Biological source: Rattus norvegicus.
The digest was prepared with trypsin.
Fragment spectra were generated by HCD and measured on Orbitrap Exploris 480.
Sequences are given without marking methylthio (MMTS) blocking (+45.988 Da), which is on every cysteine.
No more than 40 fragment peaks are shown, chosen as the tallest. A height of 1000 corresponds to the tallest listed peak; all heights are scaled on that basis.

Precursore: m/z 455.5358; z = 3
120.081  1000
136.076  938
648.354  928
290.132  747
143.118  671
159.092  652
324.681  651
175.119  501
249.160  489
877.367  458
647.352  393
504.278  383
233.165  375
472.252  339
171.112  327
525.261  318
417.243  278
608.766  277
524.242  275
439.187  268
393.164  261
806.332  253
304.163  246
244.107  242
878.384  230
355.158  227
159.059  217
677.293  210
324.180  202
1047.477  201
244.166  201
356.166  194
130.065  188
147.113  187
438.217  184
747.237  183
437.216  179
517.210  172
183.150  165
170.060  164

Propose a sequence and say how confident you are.
MWGLAEFHCPK - 99%

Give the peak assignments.
120.081 is immonium F | 147.113 is y1 | 159.092 is immonium W | 244.166 is y2 | 290.132 is a2 | 393.164 is y3 | 439.187 is y7^2+ | 524.242 is y9^2+ | 608.766 is y10-NH3^2+ | 677.293 is y5 | 806.332 is y6 | 877.367 is y7 | 1047.477 is y9

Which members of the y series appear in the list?
y1, y2, y3, y5, y6, y7 and y9.

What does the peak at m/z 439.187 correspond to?
At m/z 439.187 the ion is y7^2+, which denotes the last 7 residues (AEFHCPK), charge 2+.

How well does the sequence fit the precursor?
The calculated m/z equals 455.5365; accordingly, the error equals -1.5 ppm.

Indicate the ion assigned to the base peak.
The ion at m/z 120.081 is immonium F, corresponding to the immonium ion of phenylalanine.